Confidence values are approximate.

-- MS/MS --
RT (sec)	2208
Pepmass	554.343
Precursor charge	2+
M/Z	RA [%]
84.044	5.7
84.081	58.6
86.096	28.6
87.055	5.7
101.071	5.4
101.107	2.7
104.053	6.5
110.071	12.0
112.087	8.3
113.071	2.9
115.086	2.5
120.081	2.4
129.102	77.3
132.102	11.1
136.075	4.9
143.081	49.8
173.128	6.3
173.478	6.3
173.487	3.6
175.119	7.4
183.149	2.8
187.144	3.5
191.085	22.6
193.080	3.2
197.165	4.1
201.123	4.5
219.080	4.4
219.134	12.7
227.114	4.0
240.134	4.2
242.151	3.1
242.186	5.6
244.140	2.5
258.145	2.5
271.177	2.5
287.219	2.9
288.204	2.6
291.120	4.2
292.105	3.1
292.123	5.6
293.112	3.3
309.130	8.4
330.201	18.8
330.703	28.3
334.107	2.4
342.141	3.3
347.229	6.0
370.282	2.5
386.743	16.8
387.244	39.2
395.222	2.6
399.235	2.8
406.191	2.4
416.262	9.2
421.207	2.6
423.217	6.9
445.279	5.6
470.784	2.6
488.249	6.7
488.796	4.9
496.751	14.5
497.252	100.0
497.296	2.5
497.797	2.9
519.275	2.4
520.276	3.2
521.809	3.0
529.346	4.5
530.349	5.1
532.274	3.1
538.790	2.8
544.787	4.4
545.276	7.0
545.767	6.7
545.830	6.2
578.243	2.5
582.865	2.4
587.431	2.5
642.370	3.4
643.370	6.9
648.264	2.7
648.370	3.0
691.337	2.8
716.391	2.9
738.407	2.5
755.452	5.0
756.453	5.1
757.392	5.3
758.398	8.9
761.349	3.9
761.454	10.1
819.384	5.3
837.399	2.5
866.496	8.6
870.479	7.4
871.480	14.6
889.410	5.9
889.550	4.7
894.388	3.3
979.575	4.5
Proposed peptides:
1. KLKEYVKSL [99%]
Modifications: none
Bond coverage: 6 of 8
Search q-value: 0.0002
Protein match: Protein BCAP (ODF2L, Q9ULJ1)
Taxon: Homo sapiens
Observed mass: 1106.671 Da
Residues whose order the peaks leave open: E4-V6
Labelled peaks: immonium E-H2O = 84.044; immonium K-NH3 = 84.081; immonium L/I = 86.096; a1 = 101.107; y1 = 132.102; immonium Y = 136.075; y2-H2O = 201.123; y2 = 219.134; b2 = 242.186; y3-NH3 = 330.201; y3 = 347.229; b3 = 370.282; b7^2 = 445.279; b8^2 = 488.796; p-NH3^2 = 545.830; y6 = 738.407; b6 = 761.454; y7 = 866.496; b7 = 889.550; y8 = 979.575

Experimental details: Sample origin: Homo sapiens. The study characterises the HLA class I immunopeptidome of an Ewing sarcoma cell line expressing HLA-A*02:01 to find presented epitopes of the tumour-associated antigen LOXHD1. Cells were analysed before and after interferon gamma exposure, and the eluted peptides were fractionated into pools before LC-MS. Conditions of this sample: run type: fraction series; strain: SK-N-MC expressing HLA-A*02:01; material: cells; health: Ewing sarcoma; treatment: interferon gamma; dose: 100 IU/mL; time: 24 h; extract: HLA class I peptides (bb7.2 immunoprecipitation); fraction: 6. No protease was used to prepare these peptides. The instrument was Orbitrap Fusion, and the fragmentation method was HCD.